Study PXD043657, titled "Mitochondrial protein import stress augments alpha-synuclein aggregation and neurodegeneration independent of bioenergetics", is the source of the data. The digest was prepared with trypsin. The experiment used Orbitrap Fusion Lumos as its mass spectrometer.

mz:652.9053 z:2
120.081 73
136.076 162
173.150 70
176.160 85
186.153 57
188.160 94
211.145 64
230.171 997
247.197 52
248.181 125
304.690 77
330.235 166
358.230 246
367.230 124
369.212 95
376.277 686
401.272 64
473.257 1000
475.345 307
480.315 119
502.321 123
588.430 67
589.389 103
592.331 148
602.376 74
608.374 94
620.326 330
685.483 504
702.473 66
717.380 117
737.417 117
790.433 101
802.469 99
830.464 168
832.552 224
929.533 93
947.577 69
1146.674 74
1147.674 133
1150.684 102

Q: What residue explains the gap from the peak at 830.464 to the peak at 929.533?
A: The spacing of 99.069 matches valine (V), whose residue mass is 99.068.

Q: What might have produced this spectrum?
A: [+229.1629]-QDFPLVK[+229.1629] [99%]

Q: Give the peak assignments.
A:
* 376.28 = y1
* 475.35 = y2
* 588.43 = y3
* 685.48 = y4
* 832.55 = y5
* 947.58 = y6
* 358.23 = b1
* 473.26 = b2
* 620.33 = b3
* 717.38 = b4
* 830.46 = b5
* 929.53 = b6
* 330.24 = a1
* 592.33 = a3
* 802.47 = a5
* 211.15 = internal PL
* 120.08 = imm(F)
* 230.17 = whole tag
Likely also present: [+229.1629]-HLQEYQDLLNVK[+229.1629], 3+, precursor 653.38. Ions: b2 480.32, y3 589.39, b3 608.37, y4 702.47, b4 737.42